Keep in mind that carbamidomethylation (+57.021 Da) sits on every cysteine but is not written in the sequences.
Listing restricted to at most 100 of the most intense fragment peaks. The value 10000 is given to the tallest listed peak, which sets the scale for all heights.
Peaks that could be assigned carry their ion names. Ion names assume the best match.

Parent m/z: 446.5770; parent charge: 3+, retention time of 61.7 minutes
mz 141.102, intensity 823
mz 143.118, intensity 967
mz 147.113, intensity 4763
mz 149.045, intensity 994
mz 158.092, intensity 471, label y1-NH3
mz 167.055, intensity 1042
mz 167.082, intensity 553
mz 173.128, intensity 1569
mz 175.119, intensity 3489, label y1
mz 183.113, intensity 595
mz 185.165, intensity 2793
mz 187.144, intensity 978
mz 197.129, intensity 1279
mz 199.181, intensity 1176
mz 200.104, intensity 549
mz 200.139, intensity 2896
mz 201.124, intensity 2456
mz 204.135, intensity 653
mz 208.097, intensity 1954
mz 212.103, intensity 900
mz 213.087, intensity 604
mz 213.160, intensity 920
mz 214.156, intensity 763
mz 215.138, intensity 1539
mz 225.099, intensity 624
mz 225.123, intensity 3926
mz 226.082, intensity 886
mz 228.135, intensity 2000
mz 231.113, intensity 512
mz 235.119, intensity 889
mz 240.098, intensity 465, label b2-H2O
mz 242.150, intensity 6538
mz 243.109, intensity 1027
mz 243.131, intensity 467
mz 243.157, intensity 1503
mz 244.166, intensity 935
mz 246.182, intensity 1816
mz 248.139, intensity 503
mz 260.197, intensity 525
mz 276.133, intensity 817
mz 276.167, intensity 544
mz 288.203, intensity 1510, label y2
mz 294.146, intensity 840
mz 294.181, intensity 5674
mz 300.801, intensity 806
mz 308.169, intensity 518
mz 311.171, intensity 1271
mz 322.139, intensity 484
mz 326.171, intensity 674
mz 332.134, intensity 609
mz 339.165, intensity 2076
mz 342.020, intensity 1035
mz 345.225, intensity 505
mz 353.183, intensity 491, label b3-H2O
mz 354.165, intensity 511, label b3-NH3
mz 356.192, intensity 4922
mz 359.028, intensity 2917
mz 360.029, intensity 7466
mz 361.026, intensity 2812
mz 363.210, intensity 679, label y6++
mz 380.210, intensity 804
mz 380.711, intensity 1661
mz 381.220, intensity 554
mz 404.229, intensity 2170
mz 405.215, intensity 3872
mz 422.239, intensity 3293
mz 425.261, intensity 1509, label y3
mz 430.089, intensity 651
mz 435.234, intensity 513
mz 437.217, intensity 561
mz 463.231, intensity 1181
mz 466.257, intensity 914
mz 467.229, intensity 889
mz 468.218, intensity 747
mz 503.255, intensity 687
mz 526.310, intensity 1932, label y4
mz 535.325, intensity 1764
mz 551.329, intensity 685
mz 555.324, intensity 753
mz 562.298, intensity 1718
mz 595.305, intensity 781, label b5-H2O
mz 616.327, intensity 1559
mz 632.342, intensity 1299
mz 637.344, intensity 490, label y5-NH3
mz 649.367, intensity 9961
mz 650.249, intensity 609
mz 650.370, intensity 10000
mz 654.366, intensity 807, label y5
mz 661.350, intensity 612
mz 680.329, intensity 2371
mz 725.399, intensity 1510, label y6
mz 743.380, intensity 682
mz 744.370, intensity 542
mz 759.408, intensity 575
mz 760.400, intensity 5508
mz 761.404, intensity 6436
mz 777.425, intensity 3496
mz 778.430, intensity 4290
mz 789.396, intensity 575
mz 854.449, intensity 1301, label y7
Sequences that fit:
1) QELLEAQTHIR - good
Mods: none | Monoisotopic mass: 1336.7099 Da | Precursor error: -0.6 ppm | Share of listed intensity explained: 9% | Protein match: Dehydrogenase/reductase SDR family member 11 (Dhrs11, G3V978) | Residues: 252-262 | Species: Rattus norvegicus | Observed mass: 1336.709 Da

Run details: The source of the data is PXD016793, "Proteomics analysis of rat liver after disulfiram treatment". Sample organism: Rattus norvegicus. Sample conditions: strain: Sprague-Dawley; material: liver; treatment: disulfiram; dose: 100 mg/kg body weight; medium: standard diet; time: 12 weeks. Cleaved with trypsin. The mass spectrometer used was Q Exactive, with HCD as the fragmentation method.